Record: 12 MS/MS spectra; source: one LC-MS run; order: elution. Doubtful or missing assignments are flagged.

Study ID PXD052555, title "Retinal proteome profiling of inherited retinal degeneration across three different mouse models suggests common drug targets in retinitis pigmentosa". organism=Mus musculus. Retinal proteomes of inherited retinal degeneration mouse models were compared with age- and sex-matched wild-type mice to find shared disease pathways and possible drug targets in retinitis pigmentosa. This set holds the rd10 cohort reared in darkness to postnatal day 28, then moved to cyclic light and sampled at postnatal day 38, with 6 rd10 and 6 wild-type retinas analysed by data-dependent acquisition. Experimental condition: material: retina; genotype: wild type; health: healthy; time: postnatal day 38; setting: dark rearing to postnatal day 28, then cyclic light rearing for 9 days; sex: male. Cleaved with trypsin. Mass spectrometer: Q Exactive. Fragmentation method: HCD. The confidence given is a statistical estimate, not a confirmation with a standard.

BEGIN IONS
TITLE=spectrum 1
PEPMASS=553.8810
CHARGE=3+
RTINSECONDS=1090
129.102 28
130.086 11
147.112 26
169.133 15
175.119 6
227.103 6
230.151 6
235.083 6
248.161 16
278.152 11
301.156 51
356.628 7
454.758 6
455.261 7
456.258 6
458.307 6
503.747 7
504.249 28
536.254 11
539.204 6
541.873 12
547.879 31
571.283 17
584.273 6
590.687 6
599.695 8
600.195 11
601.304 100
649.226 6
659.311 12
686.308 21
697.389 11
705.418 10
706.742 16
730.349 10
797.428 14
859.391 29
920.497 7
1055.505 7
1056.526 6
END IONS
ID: RVAEDDEDDDVDTK plus a calcium ion in place of two protons (+37.947 Da), site not determined (confidence 90%)
Assignments: 129.102 = y1-H2O | 130.086 = y1-NH3 | 147.112 = y1 | 230.151 = y2-H2O | 248.161 = y2 | 356.628 = y6-H2O²⁺ | 456.258 = b4 | 547.879 = precursor-H2O³⁺ | 571.283 = b5 | 590.687 = b10-H2O²⁺ | 599.695 = b10²⁺ | 600.195 = b10²⁺ M+1 | 649.226 = b11²⁺ | 686.308 = b6 | 706.742 = b12²⁺

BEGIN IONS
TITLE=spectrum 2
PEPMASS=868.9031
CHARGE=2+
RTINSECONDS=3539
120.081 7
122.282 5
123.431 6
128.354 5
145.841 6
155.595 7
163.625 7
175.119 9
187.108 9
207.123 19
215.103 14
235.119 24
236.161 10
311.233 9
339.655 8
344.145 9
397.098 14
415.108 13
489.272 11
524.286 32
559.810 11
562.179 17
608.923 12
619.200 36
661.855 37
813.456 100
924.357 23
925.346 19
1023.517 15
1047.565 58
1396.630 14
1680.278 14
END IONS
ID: DN(-nh3)SDFGAPHPQVQSVR (confidence 35%)
Assignments: 120.081 = immonium F | 175.119 = y1 | 187.108 = internal SV | 207.123 = internal PH-CO | 235.119 = internal PH | 397.098 = b4-H2O | 415.108 = b4 | 489.272 = y4 | 524.286 = y9²⁺ | 559.810 = y10²⁺ | 562.179 = b5 | 619.200 = b6 | 661.855 = y12²⁺ | 813.456 = y7 | 924.357 = b9 | 1047.565 = y9

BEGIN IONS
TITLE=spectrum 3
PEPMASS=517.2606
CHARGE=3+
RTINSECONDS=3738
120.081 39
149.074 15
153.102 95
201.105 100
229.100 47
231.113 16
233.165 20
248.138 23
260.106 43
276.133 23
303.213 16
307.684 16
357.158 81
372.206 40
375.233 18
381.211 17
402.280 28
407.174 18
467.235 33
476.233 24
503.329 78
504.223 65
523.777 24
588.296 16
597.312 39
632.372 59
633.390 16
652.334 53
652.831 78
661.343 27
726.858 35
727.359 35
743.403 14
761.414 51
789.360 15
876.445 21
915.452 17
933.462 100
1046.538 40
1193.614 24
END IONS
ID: PMQFLGDEETVRK (confidence 99%)
Mass error: -0.4 ppm
Assignments: 120.081 = immonium F | 201.105 = a2 | 229.100 = b2 | 248.138 = internal QF-CO | 260.106 = internal MQ | 276.133 = internal QF | 303.213 = y2 | 307.684 = y5-H2O²⁺ | 357.158 = b3 | 372.206 = y6-H2O²⁺ | 381.211 = y6²⁺ | 402.280 = y3 | 407.174 = internal MQF | 467.235 = y8²⁺ | 476.233 = a4 | 503.329 = y4 | 504.223 = b4 | 523.777 = y9²⁺ | 597.312 = y10²⁺ | 632.372 = y5 | 652.334 = y11-H2O²⁺ | 652.831 = y11-NH3²⁺ | 661.343 = y11²⁺ | 726.858 = y12²⁺ | 727.359 = y12²⁺ M+1 | 743.403 = y6-H2O | 761.414 = y6 | 789.360 = b7 | 876.445 = y7 | 915.452 = y8-H2O | 933.462 = y8 | 1046.538 = y9 | 1193.614 = y10

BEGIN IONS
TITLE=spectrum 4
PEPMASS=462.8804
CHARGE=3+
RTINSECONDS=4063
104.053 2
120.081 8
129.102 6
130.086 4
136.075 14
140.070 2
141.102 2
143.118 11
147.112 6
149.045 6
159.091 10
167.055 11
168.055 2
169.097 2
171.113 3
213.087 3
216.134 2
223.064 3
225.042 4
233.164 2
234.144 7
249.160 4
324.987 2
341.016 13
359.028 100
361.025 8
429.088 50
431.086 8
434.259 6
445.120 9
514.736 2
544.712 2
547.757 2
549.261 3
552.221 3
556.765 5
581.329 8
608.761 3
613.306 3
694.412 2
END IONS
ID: GILAADESVGSMAK and a calcium ion in place of two protons (+37.947 Da), position not fixed by the fragments (confidence 35%)
Assignments: 104.053 = immonium M | 129.102 = y1-H2O | 130.086 = y1-NH3 | 143.118 = a2 | 147.112 = y1 | 171.113 = b2 | 552.221 = y11²⁺ | 608.761 = y12²⁺

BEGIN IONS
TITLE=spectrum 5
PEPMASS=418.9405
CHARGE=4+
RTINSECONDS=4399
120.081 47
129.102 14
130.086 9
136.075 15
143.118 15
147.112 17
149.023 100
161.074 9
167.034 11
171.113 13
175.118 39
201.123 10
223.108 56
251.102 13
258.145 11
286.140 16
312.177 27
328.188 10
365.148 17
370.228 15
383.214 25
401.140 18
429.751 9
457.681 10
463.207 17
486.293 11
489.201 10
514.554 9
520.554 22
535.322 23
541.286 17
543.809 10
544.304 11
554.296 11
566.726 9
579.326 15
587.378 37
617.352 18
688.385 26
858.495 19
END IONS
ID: LGDVYVNDAFGTAHR with a calcium ion in place of two protons (+37.947 Da) (unlocalised) (confidence 90%)
Assignments: 120.081 = immonium F | 136.075 = immonium Y | 143.118 = a2 | 171.113 = b2 | 175.118 = y1 | 258.145 = a3 | 286.140 = b3 | 312.177 = y2 | 383.214 = y3 | 463.207 = y12³⁺ | 520.554 = y14³⁺ | 541.286 = y5

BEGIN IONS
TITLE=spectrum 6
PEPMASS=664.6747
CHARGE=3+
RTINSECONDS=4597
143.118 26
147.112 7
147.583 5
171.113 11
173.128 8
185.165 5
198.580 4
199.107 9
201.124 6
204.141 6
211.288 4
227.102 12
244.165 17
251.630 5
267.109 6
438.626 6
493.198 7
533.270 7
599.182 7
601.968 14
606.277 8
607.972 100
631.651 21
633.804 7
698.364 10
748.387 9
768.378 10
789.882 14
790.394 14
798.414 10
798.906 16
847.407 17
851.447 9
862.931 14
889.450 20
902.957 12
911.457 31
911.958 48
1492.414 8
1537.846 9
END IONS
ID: VAPEEHPVLLTEAPLNPK with a calcium ion in place of two protons (+37.947 Da); the site is not settled (confidence 40%)
Assignments: 143.118 = a2 | 147.112 = y1 | 171.113 = b2 | 244.165 = y2 | 607.972 = y16³⁺ | 631.651 = y17³⁺ | 798.414 = y14²⁺ | 862.931 = y15²⁺ | 911.457 = y16²⁺ | 911.958 = y16²⁺ M+1

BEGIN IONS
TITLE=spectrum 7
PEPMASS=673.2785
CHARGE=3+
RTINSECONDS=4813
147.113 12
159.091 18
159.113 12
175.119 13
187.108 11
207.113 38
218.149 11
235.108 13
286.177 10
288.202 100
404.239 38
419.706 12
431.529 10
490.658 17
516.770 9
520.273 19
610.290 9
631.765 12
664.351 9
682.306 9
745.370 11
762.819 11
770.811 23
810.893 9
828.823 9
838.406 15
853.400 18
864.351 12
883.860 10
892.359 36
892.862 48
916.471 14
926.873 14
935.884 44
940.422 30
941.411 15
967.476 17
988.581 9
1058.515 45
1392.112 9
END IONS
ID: FSGWYDADLSPAGHEEAK and a calcium ion in place of two protons (+37.947 Da), position not fixed by the fragments (confidence 40%)
Assignments: 147.113 = y1 | 159.091 = immonium W | 207.113 = a2 | 218.149 = y2 | 235.108 = b2 | 419.706 = y8²⁺ | 631.765 = y12²⁺ | 770.811 = y14²⁺ | 838.406 = y8 | 883.860 = y16-NH3²⁺ | 892.359 = y16²⁺ | 892.862 = y16²⁺ M+1 | 926.873 = y17-H2O²⁺ | 935.884 = y17²⁺

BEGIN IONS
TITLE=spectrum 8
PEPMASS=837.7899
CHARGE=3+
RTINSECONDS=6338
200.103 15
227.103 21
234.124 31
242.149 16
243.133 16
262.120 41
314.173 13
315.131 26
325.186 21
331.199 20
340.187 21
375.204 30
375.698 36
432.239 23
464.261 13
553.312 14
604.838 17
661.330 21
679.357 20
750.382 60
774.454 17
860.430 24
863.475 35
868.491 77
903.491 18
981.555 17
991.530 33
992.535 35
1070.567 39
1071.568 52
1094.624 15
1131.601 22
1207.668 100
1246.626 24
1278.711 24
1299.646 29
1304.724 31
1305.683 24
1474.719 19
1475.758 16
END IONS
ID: HAAALSQALQLEAPELPVQVNPSK (confidence 90%)
Mass error: -0.6 ppm
Assignments: 200.103 = internal QA | 227.103 = internal PE | 242.149 = internal LQ | 243.133 = internal LE | 314.173 = y3-NH3 | 325.186 = internal PVQ | 331.199 = y3 | 340.187 = internal PEL | 375.698 = b8²⁺ | 432.239 = b9²⁺ | 464.261 = b5 | 661.330 = b7-H2O | 679.357 = b7 | 750.382 = b8 | 863.475 = b9 | 868.491 = y8 | 981.555 = y9 | 991.530 = b10 | 992.535 = b10 M+1 | 1207.668 = y11 | 1278.711 = y12

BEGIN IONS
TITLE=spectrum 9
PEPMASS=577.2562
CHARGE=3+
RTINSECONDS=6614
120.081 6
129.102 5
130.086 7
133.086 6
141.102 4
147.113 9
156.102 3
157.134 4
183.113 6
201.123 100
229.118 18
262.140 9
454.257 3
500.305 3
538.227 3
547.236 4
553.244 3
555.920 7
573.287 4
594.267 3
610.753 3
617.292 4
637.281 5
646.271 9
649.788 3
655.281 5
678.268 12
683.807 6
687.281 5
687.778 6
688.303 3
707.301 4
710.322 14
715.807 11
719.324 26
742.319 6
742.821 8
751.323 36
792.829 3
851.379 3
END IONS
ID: DLADELALVDVM(ox)EDK + a calcium ion in place of two protons (+37.947 Da) (site open) (confidence 40%)
Assignments: 129.102 = y1-H2O | 130.086 = y1-NH3 | 147.113 = y1 | 201.123 = a2 | 229.118 = b2 | 262.140 = y2 | 555.920 = precursor-CH4SO³⁺ | 573.287 = y5-CH4SO | 637.281 = y5 | 683.807 = y12-CH4SO²⁺ | 715.807 = y12²⁺ | 719.324 = y13-CH4SO²⁺ | 742.319 = y13-H2O²⁺ | 742.821 = y13-H2O²⁺ M+1 | 751.323 = y13²⁺

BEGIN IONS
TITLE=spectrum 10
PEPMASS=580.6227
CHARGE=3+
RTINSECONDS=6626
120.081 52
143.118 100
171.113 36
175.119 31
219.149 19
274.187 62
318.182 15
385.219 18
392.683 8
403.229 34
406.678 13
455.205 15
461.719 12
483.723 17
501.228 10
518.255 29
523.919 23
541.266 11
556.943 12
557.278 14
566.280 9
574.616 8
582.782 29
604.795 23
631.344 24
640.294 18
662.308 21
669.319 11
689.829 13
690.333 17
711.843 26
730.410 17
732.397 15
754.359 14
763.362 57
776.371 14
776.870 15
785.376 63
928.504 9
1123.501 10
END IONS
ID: AVFVDLEPTVIDEVR with a calcium ion in place of two protons (+37.947 Da) (unlocalised) (confidence 90%)
Assignments: 120.081 = immonium F | 143.118 = a2 | 171.113 = b2 | 175.119 = y1 | 274.187 = y2 | 318.182 = b3 | 385.219 = y3-H2O | 403.229 = y3 | 501.228 = y4-NH3 | 518.255 = y4 | 523.919 = y13³⁺ | 556.943 = y14³⁺ | 557.278 = y14³⁺ M+1 | 574.616 = precursor-H2O³⁺ | 631.344 = y5 | 662.308 = y11²⁺ | 711.843 = y12²⁺ | 730.410 = y6 | 776.371 = y13-H2O²⁺ | 776.870 = y13-NH3²⁺ | 785.376 = y13²⁺ | 928.504 = y8

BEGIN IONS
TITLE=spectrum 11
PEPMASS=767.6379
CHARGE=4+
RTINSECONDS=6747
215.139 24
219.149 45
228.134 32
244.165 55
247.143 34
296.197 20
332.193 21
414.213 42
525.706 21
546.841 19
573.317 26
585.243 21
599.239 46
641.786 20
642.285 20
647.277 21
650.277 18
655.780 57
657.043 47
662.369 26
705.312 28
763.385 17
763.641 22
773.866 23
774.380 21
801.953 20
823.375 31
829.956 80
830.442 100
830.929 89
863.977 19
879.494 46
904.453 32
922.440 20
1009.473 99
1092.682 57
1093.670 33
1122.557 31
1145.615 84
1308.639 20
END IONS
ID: ELASQPDVDGFLVGGASLKPEFVDIINAK, carrying a calcium ion in place of two protons (+37.947 Da) at an undetermined site (confidence 40%)
Assignments: 215.139 = a2 | 332.193 = y3 | 573.317 = y10²⁺ | 763.385 = precursor-NH3⁴⁺ | 763.641 = precursor-NH3⁴⁺ M+1 | 829.956 = y16²⁺ | 879.494 = y17²⁺ | 1145.615 = y10

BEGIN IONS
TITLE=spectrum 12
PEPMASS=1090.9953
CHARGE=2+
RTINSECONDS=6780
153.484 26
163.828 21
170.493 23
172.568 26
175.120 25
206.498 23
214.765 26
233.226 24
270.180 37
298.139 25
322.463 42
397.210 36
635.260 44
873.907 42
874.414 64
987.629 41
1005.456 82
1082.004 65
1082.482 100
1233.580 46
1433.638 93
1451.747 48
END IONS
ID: TAFDEAIAELDTLNEESYK with a sodium ion in place of a proton (+21.982 Da); the site is not settled (confidence 40%)
Assignments: 397.210 = y3 | 635.260 = b6 | 873.907 = y15²⁺ | 874.414 = y15²⁺ M+1 | 1005.456 = y8 | 1082.004 = precursor-H2O²⁺ | 1082.482 = precursor-NH3²⁺ | 1233.580 = y10 | 1433.638 = y12